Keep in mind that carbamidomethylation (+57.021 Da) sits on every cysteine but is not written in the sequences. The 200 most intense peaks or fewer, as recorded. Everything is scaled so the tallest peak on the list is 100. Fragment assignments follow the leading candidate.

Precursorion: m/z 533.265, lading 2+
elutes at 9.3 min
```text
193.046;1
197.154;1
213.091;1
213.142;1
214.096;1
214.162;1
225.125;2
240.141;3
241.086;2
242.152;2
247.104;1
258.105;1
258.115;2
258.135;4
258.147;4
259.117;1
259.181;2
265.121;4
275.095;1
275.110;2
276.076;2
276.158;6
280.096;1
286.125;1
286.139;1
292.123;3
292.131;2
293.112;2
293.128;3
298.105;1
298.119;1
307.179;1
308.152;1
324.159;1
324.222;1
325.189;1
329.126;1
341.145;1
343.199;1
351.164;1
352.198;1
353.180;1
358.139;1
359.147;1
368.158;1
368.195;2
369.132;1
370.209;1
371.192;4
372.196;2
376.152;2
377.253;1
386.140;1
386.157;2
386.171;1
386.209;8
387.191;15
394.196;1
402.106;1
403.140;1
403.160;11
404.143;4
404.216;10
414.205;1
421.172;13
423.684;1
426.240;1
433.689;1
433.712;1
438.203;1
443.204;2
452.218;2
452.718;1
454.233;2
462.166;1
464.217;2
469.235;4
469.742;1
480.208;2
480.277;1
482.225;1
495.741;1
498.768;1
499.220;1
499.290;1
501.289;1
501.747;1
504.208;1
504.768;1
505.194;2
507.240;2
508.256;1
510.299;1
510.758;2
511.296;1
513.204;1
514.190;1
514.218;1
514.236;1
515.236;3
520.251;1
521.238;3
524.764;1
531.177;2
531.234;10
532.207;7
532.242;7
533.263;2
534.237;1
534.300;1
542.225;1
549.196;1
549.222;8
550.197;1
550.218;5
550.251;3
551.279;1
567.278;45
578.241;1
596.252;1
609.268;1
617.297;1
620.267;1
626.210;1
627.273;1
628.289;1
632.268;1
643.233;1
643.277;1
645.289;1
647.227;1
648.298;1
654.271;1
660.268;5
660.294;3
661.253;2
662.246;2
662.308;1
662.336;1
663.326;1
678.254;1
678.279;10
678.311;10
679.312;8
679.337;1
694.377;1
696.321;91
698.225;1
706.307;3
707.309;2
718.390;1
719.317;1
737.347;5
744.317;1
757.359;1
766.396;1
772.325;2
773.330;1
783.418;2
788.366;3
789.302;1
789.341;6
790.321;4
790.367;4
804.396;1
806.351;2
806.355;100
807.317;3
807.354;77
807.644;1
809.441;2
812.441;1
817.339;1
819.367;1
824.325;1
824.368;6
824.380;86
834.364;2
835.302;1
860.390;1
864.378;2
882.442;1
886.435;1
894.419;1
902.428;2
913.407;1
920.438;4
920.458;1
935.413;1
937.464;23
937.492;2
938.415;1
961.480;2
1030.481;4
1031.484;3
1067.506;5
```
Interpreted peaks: 696.321 [y5+] | 824.380 [y6+] | 567.278 [y4+] | 937.464 [y7+] | 387.191 [y3-NH3+] | 421.172 [int. QEY] | 403.160 [int. QEY-H2O] | 404.216 [y3+] | 678.311 [y5-H2O+] | 679.312 [y5-H2O+ iso1] | 386.209 [y3-H2O+] | 276.158 [y2+] | 550.218 [int. EYQE] | 258.147 [y2-H2O+] | 790.367 [b7+] | 920.438 [y7-NH3+] | 371.192 [int. LQE] | 469.235 [y7++] | 265.121 [int. EY-CO] | 550.251 [y4-NH3+] | 372.196 [int. LQE iso1] | 242.152 [b3+] | 292.131 [int. YQ] | 533.263 [precursor++] | 293.112 [int. EY] | 352.198 [b4-H2O+] | 482.225 [b5-NH3+] | 662.308 [b6+] | 353.180 [b4-NH3+] | 645.289 [b6-NH3+] | 370.209 [b4+] | 469.742 [y7++ iso1]
Top hit: GALQEYQEK, probability 0.99
Mods: none; Calculated mass: 1064.5138 Da; Bond coverage: 6 of 8; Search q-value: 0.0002; Neutral mass: 1064.515 Da; Residues the ladder does not order: G1-A2, E8-K9

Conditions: Enzyme: trypsin. The instrument used was timsTOF Pro.